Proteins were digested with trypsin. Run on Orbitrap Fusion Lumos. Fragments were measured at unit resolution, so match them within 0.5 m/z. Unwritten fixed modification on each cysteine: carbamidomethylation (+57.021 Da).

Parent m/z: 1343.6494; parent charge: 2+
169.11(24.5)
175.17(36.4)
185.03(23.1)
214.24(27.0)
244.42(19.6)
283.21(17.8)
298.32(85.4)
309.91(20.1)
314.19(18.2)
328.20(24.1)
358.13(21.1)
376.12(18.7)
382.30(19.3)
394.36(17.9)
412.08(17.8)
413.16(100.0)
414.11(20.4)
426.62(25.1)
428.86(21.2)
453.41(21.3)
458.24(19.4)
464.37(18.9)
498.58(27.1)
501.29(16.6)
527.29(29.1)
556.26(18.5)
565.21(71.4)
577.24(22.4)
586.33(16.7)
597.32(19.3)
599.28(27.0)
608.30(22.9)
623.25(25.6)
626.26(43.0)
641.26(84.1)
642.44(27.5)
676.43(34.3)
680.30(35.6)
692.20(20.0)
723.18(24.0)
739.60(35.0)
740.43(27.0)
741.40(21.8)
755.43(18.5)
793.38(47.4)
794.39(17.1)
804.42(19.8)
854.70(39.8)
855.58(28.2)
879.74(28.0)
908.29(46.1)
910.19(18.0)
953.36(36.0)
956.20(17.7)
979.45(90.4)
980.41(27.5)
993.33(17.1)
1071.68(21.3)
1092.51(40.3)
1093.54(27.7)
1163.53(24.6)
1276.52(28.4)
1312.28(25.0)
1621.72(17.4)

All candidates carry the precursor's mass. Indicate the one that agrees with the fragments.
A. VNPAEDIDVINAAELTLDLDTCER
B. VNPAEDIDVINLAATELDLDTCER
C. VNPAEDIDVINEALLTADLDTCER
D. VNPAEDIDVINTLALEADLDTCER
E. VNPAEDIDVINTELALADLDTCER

E: VNPAEDIDVINTELALADLDTCER. b and y ion matches: 12 for A, 12 for B, 13 for C, 13 for D and 16 for E.

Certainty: confident, 99%
Ions assigned: 175.17 [y1] | 464.37 [y3] | 565.21 [y4] | 680.30 [y5] | 793.38 [y6] | 908.29 [y7] | 979.45 [y8] | 1092.51 [y9] | 1276.52 [y11] | 214.24 [b2] | 382.30 [b4] | 626.26 [b6] | 739.60 [b7] | 854.70 [b8] | 953.36 [b9] | 608.30 [b6-H2O] | 283.21 [a3] | 1163.53 [y10 or b11-NH3] | 794.39 [y6 13C] | 855.58 [b8 13C] | 980.41 [y8 13C] | 1093.54 [y9 13C]